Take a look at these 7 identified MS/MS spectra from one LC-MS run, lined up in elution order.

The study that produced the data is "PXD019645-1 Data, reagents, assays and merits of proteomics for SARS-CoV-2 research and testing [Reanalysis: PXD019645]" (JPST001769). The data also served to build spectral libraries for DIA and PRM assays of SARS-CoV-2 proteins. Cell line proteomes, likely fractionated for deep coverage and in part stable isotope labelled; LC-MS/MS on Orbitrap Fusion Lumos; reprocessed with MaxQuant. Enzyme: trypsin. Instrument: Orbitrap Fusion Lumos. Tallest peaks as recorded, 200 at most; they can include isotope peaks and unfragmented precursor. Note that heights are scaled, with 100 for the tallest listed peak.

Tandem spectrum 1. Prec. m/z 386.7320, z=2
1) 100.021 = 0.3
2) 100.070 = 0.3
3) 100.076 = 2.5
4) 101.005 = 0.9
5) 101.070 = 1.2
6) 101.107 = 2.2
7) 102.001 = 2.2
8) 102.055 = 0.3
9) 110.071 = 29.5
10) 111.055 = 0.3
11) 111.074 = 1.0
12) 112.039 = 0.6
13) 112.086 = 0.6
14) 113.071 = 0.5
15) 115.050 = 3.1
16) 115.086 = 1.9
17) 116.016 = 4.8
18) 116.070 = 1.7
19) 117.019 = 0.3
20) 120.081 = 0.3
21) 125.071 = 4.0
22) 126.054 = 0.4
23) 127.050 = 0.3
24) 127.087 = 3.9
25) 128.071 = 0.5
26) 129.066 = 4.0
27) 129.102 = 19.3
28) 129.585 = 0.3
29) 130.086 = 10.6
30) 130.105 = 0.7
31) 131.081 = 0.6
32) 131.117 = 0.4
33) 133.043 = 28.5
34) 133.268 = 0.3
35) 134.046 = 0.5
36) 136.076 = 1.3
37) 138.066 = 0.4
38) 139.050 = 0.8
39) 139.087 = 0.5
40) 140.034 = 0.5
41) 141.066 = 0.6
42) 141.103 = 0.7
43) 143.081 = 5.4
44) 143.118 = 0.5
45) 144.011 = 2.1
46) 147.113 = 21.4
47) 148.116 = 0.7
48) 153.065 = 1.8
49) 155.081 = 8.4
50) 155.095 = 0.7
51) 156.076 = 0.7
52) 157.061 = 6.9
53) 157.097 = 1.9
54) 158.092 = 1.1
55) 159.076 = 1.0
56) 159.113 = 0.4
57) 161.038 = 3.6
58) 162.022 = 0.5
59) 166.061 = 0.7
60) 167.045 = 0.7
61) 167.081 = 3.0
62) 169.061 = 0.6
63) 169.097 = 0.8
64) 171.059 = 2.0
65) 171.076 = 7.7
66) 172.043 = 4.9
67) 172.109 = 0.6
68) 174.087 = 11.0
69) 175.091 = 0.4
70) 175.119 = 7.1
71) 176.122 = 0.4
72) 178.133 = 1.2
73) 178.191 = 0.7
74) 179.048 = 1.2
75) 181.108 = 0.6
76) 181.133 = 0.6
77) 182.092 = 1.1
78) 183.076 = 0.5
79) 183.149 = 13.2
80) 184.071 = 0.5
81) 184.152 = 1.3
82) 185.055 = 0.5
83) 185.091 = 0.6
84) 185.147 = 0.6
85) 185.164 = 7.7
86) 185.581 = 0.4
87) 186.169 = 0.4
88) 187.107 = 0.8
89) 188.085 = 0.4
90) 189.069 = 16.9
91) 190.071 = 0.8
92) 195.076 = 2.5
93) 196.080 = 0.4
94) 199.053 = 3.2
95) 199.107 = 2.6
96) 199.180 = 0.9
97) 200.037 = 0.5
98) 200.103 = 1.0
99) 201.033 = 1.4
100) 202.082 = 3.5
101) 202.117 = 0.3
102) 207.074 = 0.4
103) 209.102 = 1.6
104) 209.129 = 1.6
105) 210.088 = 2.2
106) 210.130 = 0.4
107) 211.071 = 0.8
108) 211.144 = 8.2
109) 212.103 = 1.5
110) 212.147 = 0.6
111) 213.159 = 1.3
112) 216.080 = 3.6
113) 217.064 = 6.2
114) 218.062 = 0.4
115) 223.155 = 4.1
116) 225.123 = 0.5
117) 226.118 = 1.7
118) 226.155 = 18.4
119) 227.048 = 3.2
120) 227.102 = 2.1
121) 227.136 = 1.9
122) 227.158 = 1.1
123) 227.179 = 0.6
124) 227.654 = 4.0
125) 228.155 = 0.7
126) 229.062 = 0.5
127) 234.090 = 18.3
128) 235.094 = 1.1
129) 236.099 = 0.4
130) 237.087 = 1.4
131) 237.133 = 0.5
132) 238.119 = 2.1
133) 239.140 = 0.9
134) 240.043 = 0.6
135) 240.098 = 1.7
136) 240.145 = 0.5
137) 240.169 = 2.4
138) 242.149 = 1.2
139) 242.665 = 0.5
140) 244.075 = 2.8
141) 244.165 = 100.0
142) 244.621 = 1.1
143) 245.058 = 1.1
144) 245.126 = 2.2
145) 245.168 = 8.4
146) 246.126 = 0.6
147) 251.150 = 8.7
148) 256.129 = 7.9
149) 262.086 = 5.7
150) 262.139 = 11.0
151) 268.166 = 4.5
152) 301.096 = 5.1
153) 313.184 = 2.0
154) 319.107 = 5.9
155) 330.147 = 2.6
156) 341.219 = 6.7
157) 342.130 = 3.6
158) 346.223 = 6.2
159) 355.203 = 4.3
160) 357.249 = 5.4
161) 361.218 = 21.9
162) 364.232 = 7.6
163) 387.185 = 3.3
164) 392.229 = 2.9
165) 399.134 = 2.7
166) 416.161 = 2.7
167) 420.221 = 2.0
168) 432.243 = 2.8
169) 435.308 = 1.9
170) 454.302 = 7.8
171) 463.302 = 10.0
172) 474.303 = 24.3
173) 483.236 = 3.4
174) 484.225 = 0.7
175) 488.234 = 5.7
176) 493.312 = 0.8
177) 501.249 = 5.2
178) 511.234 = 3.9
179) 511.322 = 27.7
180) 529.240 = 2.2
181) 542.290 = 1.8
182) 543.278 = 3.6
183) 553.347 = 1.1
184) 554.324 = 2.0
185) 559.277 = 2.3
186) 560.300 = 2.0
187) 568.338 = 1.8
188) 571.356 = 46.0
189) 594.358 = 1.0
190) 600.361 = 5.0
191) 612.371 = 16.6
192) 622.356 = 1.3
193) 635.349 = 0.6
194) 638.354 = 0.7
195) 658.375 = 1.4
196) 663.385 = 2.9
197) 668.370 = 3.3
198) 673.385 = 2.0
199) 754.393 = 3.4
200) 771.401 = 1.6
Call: VLQAVDK 0.90
Labelled peaks:
147.113  y1 +K
262.139  y2 +D
432.243  y4 +AV
560.300  y5 +Q
673.385  y6 +L
213.159  b2 +VL
341.219  b3 +Q
511.322  b5 +AV
129.102  y1-H2O
130.086  y1-NH3
542.290  y5-H2O
543.278  y5-NH3
493.312  b5-H2O
185.164  a2
101.070  immonium Q
101.107  immonium K
130.105  y1-H2O 13C
148.116  y1 13C
186.169  a2 13C

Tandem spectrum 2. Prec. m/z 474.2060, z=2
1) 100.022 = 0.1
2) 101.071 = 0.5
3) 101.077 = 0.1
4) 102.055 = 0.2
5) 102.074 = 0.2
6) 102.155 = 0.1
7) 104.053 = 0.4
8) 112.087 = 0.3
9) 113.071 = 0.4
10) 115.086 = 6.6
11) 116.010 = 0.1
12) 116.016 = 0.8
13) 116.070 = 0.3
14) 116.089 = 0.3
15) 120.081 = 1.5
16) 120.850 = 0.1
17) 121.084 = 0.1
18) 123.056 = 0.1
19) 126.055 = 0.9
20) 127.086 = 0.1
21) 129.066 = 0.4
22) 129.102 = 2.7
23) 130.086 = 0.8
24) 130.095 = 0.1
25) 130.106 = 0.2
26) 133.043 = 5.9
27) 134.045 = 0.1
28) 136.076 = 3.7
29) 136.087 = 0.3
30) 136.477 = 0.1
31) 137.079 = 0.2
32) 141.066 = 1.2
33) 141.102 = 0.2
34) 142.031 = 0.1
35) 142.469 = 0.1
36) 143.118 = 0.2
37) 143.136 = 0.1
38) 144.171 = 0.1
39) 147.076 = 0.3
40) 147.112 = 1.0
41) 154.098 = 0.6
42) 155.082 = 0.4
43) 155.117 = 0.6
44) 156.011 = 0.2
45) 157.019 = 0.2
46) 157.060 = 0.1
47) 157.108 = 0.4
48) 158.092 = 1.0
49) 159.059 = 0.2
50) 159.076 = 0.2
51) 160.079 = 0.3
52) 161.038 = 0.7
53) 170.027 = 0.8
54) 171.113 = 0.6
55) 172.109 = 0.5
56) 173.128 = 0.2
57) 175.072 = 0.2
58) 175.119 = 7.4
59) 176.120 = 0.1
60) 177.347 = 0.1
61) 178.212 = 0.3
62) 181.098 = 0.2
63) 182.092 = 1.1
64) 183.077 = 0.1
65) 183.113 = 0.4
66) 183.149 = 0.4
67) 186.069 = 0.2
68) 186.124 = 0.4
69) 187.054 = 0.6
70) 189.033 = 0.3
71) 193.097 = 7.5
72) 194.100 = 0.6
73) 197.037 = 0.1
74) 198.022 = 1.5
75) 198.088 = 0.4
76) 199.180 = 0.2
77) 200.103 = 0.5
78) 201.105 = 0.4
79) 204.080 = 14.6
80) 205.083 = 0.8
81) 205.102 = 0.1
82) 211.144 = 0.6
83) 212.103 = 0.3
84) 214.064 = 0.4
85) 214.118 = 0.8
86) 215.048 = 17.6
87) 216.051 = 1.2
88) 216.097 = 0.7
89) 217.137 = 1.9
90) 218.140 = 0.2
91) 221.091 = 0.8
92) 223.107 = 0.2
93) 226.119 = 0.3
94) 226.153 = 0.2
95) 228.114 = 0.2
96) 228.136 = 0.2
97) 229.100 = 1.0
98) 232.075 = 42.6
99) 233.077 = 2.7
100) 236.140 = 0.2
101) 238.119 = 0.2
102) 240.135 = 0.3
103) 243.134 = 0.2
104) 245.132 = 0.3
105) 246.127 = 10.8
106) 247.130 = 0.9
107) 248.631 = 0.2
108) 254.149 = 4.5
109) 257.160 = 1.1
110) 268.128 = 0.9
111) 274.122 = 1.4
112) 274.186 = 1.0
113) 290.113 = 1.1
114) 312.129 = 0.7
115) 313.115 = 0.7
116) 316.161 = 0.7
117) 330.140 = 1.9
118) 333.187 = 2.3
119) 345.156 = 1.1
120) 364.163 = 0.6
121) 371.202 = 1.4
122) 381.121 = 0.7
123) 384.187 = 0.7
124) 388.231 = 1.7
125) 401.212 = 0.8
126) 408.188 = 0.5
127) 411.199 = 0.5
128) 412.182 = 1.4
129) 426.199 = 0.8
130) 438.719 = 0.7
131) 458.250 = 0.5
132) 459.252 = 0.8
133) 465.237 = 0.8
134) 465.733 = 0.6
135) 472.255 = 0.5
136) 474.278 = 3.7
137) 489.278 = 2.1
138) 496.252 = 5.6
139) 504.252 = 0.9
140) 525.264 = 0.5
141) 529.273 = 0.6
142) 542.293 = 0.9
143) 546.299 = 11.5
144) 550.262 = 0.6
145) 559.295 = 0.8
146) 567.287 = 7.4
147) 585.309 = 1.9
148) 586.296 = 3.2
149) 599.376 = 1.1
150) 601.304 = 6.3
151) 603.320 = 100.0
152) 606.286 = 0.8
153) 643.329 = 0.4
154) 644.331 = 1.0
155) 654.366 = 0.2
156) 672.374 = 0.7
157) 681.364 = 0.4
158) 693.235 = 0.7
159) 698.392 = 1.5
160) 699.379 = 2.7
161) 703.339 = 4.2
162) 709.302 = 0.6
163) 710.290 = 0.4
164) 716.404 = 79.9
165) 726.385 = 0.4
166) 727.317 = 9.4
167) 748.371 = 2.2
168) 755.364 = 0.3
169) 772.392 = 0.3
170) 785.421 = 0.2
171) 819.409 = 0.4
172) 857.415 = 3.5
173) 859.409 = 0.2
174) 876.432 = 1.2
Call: GYC[Carbamidomethyl]AYGTR 0.90
Labelled peaks:
175.119  y1 +R
333.187  y3 +GT
496.252  y4 +Y
248.631  y4(2+)
567.287  y5 +A
727.317  y6 +C[Carbamidomethyl]
364.163  y6(2+)
221.091  b2 +GY
381.121  b3 +C[Carbamidomethyl]
157.108  y1-H2O
158.092  y1-NH3
316.161  y3-NH3
550.262  y5-NH3
709.302  y6-H2O
710.290  y6-NH3
193.097  a2
112.087  immonium R-NH3
133.043  immonium C(cam)
136.076  immonium Y
134.045  immonium C(cam) 13C
137.079  immonium Y 13C
176.120  y1 13C
194.100  a2 13C

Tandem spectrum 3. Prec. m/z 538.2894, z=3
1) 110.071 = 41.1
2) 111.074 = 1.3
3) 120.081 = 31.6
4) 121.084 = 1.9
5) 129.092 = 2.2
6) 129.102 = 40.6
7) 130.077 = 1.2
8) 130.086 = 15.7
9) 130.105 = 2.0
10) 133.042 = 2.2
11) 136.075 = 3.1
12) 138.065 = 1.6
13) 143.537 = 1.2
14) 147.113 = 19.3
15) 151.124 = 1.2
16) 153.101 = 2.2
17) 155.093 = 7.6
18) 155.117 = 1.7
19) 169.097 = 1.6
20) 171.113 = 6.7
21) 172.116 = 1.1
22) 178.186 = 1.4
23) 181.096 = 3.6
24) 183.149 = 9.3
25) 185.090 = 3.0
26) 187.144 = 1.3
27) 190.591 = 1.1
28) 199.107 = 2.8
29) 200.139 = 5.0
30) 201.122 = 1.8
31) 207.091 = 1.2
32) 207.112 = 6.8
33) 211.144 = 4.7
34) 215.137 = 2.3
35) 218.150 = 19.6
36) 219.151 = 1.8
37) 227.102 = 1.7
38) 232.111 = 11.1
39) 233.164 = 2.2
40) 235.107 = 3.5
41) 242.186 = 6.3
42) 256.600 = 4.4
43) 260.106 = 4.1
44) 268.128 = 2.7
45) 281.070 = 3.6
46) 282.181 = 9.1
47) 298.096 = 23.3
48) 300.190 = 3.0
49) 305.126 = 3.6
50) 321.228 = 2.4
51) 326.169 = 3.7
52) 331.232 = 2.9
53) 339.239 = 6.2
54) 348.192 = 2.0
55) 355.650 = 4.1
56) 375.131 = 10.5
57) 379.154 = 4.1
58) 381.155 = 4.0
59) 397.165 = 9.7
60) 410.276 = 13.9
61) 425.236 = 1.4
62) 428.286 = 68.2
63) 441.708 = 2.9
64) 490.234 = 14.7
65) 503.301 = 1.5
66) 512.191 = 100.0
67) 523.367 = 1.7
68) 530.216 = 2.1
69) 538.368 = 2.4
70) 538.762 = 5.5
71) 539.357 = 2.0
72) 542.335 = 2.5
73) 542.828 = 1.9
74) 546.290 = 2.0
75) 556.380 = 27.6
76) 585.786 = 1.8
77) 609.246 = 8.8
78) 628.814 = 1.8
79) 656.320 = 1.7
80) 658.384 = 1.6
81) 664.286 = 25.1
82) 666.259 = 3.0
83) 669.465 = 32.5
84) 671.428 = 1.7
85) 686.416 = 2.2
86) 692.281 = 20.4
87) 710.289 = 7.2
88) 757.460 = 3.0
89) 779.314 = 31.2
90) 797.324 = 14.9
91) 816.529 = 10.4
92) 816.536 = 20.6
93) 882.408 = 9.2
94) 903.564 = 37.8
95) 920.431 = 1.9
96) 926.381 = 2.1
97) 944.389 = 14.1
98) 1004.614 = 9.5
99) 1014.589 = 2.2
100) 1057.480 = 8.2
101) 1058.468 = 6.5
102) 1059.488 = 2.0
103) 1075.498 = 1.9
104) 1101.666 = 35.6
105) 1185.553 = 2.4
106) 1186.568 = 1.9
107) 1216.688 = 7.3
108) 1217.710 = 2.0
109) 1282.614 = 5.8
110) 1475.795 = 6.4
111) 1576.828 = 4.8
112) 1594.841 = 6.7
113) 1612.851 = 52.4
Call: HC[Carbamidomethyl]VDPTSFLKPIAK 0.99
Labelled peaks:
147.113  y1 +K
218.150  y2 +A
331.232  y3 +I
428.286  y4 +P
556.380  y5 +K
669.465  y6 +L
816.536  y7 +F
903.564  y8 +S
1004.614  y9 +T
1101.666  y10 +P
1216.688  y11 +D
658.384  y12(2+) +V
1475.795  y13 +C[Carbamidomethyl]
298.096  b2 +HC[Carbamidomethyl]
397.165  b3 +V
512.191  b4 +D
256.600  b4(2+)
609.246  b5 +P
305.126  b5(2+)
710.289  b6 +T
355.650  b6(2+)
797.324  b7 +S
944.389  b8 +F
1057.480  b9 +L
1282.614  b11 +KP
129.102  y1-H2O
130.086  y1-NH3
200.139  y2-H2O
201.122  y2-NH3
410.276  y4-H2O
542.335  y10-H2O(2+)
542.828  y10-NH3(2+)
379.154  b3-H2O
692.281  b6-H2O
779.314  b7-H2O
926.381  b8-H2O
1612.851  prec
171.113  int PT-CO
181.096  int PT-H2O
183.149  int PI-CO
199.107  int PT
207.112  int SF-CO
211.144  int PI
232.111  int C[Carbamidomethyl]V-CO
235.107  int SF
242.186  int LK
260.106  int C[Carbamidomethyl]V
282.181  int PIA
339.239  int LKP
348.192  int SFL
375.131  int C[Carbamidomethyl]VD
546.290  int PTSFL
110.071  immonium H
120.081  immonium F
133.042  immonium C(cam)
111.074  immonium H 13C
121.084  immonium F 13C
130.105  y1-H2O 13C
172.116  int PT-CO 13C
219.151  y2 13C

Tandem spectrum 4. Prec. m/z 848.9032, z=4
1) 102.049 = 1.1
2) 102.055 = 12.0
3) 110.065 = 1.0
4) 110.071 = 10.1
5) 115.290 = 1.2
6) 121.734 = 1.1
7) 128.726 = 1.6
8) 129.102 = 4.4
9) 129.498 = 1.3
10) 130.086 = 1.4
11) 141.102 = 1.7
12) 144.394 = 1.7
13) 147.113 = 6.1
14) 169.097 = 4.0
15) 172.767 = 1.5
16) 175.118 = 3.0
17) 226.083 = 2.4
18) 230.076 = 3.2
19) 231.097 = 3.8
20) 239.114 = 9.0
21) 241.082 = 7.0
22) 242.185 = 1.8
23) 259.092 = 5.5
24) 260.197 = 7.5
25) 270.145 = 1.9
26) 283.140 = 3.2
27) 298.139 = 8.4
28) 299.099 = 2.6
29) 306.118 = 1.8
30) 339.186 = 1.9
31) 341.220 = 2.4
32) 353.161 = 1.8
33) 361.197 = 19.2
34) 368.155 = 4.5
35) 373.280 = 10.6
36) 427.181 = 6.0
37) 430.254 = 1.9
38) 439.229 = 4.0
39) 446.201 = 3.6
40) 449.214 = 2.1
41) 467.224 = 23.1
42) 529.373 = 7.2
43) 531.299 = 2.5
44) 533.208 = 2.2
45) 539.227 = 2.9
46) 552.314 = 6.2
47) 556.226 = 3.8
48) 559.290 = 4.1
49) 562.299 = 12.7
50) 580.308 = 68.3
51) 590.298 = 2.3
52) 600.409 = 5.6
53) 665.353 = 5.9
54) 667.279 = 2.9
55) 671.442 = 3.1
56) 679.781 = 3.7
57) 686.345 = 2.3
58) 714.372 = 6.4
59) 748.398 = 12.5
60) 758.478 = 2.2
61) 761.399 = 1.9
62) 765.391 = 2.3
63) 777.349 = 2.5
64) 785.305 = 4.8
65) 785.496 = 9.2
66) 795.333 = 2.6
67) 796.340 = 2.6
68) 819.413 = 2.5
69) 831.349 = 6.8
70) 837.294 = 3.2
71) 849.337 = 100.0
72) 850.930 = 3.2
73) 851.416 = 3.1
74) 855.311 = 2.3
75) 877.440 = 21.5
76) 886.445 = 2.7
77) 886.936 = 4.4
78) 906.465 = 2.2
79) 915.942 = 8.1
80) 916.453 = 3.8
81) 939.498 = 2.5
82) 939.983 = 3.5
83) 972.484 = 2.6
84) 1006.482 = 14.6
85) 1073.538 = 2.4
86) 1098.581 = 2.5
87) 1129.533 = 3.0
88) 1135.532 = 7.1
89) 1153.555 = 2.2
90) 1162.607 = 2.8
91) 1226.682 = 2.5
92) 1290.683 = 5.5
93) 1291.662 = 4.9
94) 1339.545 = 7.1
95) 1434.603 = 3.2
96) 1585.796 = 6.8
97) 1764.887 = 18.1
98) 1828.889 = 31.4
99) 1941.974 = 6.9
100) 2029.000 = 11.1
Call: HTEVLPAEEENDSLGADGTHGAGAM[Oxidation]ESAAGVLIK 0.99
Labelled peaks:
147.113  y1 +K
260.197  y2 +I
373.280  y3 +L
529.373  y5 +GV
600.409  y6 +A
671.442  y7 +A
758.478  y8 +S
1162.607  y12
1290.683  y14 +GA
714.372  y15(2+) +H
1585.796  y17 +GT
850.930  y18(2+) +D
886.445  y19(2+) +A
1828.889  y20 +G
1941.974  y21 +L
2029.000  y22 +S
1129.533  y24(2+) +ND
239.114  b2 +HT
368.155  b3 +E
467.224  b4 +V
580.308  b5 +L
339.186  b6(2+) +P
748.398  b7 +A
877.440  b8 +E
439.229  b8(2+)
1006.482  b9 +E
1135.532  b10 +E
129.102  y1-H2O
130.086  y1-NH3
242.185  y2-H2O
1226.682  y14-CH4SO
1764.887  y20-CH4SO
449.214  b4-H2O
562.299  b5-H2O
1434.603  b13-NH3
552.314  a5
141.102  int PA-CO
169.097  int PA
230.076  int ND
231.097  int TE
241.082  int EE-H2O
259.092  int EE
298.139  int PAE
341.220  int AGVL
427.181  int PAEE
556.226  int PAEEE
102.055  immonium E
110.071  immonium H

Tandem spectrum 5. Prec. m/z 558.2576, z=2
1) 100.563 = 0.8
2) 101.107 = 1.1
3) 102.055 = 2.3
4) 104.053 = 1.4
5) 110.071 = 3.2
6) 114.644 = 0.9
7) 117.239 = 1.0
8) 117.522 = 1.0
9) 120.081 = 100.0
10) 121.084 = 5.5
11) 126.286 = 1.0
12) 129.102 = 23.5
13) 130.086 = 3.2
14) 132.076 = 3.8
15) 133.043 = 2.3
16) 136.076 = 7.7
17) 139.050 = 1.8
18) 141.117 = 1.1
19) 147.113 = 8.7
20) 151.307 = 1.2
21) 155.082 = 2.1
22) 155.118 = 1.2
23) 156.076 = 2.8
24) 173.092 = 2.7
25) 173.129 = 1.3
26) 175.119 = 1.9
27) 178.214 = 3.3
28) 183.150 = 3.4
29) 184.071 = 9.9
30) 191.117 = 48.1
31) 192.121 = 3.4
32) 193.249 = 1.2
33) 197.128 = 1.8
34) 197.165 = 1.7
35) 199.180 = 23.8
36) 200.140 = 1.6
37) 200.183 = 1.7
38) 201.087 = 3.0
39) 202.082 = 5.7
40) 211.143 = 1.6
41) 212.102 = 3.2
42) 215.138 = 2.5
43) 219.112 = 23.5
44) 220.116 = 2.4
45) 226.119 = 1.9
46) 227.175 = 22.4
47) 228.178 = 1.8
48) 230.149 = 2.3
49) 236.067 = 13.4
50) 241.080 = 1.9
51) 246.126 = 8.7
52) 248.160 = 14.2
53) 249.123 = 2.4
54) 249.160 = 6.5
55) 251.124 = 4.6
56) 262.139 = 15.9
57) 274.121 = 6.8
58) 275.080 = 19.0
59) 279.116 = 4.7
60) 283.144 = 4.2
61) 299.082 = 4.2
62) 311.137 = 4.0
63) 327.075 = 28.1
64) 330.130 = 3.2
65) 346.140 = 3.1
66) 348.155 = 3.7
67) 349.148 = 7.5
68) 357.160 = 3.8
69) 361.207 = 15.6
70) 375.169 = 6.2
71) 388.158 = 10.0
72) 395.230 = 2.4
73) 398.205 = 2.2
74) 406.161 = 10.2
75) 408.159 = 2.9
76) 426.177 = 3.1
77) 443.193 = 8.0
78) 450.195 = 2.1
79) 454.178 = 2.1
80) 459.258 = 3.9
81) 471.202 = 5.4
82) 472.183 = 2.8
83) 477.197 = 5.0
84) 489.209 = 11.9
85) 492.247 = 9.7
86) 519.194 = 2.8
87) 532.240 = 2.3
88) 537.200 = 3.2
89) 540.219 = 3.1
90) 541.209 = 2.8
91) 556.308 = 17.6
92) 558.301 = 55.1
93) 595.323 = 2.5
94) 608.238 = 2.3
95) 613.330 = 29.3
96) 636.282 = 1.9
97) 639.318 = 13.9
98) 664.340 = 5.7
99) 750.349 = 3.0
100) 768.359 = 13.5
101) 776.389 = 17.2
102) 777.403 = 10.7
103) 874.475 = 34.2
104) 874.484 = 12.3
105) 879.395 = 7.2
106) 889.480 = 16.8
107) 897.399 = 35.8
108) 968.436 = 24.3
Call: FAEEFMVDK 0.99
Labelled peaks:
147.113  y1 +K
262.139  y2 +D
361.207  y3 +V
492.247  y4 +M
639.318  y5 +F
768.359  y6 +E
897.399  y7 +E
968.436  y8 +A
219.112  b2 +FA
348.155  b3 +E
477.197  b4 +E
129.102  y1-H2O
130.086  y1-NH3
750.349  y6-H2O
879.395  y7-H2O
191.117  a2
330.130  int AEE
346.140  int MVD
406.161  int EEF
408.159  int EFM
537.200  int EEFM
101.107  immonium K
102.055  immonium E
104.053  immonium M
120.081  immonium F
121.084  immonium F 13C
192.121  a2 13C
220.116  b2 13C

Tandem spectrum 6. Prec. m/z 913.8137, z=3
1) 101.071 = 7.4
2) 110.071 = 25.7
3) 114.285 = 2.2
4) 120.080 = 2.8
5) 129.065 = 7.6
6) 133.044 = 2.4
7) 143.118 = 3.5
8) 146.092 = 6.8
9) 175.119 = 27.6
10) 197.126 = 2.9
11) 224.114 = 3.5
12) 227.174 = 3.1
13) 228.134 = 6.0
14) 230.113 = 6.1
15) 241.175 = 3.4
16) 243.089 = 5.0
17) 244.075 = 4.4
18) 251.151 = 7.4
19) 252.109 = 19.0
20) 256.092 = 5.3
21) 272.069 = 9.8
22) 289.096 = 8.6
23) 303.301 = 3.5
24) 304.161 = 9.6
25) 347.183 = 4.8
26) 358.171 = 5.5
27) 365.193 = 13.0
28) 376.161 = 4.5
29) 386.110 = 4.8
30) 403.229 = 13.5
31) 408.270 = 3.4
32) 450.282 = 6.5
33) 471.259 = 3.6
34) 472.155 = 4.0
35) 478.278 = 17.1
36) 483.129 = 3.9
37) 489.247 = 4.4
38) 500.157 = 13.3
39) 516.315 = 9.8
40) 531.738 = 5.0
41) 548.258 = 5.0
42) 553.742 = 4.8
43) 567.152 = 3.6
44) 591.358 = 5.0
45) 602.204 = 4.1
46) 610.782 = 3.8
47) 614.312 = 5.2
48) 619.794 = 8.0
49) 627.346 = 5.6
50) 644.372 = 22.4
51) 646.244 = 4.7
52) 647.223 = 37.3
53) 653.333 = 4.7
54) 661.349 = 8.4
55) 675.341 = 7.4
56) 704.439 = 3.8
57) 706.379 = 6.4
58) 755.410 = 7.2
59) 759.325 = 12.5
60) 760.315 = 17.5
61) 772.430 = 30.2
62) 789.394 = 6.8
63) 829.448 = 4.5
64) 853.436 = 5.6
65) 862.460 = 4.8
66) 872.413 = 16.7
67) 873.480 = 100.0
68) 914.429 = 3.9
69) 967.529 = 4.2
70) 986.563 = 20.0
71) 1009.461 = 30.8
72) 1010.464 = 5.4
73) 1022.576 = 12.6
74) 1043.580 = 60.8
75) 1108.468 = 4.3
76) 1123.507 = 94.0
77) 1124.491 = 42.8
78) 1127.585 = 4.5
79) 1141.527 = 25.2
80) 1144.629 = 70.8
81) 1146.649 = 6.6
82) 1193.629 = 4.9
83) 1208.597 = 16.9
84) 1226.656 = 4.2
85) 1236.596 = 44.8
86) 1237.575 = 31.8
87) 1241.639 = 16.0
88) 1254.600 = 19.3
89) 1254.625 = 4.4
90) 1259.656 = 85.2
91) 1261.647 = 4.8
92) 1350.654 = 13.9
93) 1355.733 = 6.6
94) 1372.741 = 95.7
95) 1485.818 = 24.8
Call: QC[Carbamidomethyl]NNFLLHNLILDTGITQQLVER 0.99
Labelled peaks:
175.119  y1 +R
304.161  y2 +E
403.229  y3 +V
516.315  y4 +L
644.372  y5 +Q
772.430  y6 +Q
873.480  y7 +T
986.563  y8 +I
1043.580  y9 +G
1144.629  y10 +T
1259.656  y11 +D
1372.741  y12 +L
1485.818  y13 +I
289.096  b2 +QC[Carbamidomethyl]
1141.527  b9
1254.600  b10 +L
627.346  y5-NH3
755.410  y6-NH3
1241.639  y11-H2O
272.069  b2-NH3
386.110  b3-NH3
500.157  b4-NH3
646.244  b5-H2O
647.223  b5-NH3
759.325  b6-H2O
760.315  b6-NH3
872.413  b7-H2O
1009.461  b8-H2O
1123.507  b9-H2O
1124.491  b9-NH3
1236.596  b10-H2O
1237.575  b10-NH3
1350.654  b11-NH3
675.341  b11-H2O(2+)
789.394  b13-H2O(2+)
101.071  a1
224.114  int HN-CO
227.174  int LL
228.134  int NL
230.113  int TQ
251.151  int LH
252.109  int HN
358.171  int TQQ
365.193  int LHN
376.161  int NNF
471.259  int ITQQ
478.278  int LLHN
489.247  int NNFL
110.071  immonium H
120.080  immonium F
133.044  immonium C(cam)
1010.464  b8-H2O 13C

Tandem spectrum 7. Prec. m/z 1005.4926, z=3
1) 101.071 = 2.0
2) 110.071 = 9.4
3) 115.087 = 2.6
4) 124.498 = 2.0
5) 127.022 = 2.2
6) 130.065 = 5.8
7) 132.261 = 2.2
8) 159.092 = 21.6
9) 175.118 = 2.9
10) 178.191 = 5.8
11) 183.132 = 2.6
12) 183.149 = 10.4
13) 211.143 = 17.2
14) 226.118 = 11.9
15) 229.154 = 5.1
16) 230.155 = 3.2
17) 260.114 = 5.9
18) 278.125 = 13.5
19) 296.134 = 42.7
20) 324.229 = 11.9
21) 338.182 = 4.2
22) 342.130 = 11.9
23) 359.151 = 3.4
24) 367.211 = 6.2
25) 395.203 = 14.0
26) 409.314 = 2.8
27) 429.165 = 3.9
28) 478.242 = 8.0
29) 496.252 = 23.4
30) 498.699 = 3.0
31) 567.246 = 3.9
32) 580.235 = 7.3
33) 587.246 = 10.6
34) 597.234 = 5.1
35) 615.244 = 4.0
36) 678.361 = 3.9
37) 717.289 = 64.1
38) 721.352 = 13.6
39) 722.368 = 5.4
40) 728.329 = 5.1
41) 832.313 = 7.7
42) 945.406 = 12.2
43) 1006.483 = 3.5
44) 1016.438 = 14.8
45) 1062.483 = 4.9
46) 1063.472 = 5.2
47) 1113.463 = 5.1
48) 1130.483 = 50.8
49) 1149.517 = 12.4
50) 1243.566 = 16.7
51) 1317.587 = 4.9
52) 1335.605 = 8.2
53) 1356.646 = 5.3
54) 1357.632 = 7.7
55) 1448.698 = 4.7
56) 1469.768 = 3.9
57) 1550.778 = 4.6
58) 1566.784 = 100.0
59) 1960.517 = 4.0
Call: ASHVTPQPEDSWIPLLINAIDHC[Carbamidomethyl]MNR 0.99
Labelled peaks:
175.118  y1 +R
580.235  y4 +C[Carbamidomethyl]MN
717.289  y5 +H
359.151  y5(2+)
832.313  y6 +D
945.406  y7 +I
1016.438  y8 +A
1130.483  y9 +N
1243.566  y10 +I
1356.646  y11 +L
1566.784  y13 +PL
296.134  b3 +ASH
395.203  b4 +V
496.252  b5 +T
721.352  b7 +PQ
1062.483  b10 +PED
1149.517  b11 +S
1335.605  b12 +W
1448.698  b13 +I
1113.463  y9-NH3
278.125  b3-H2O
478.242  b5-H2O
1317.587  b12-H2O
367.211  a4
183.149  int IP-CO
211.143  int IP
226.118  int PQ
324.229  int IPL
338.182  int HVT
342.130  int PED
429.165  int PEDS
615.244  int PEDSW
728.329  int PEDSWI
101.071  immonium Q
110.071  immonium H
159.092  immonium W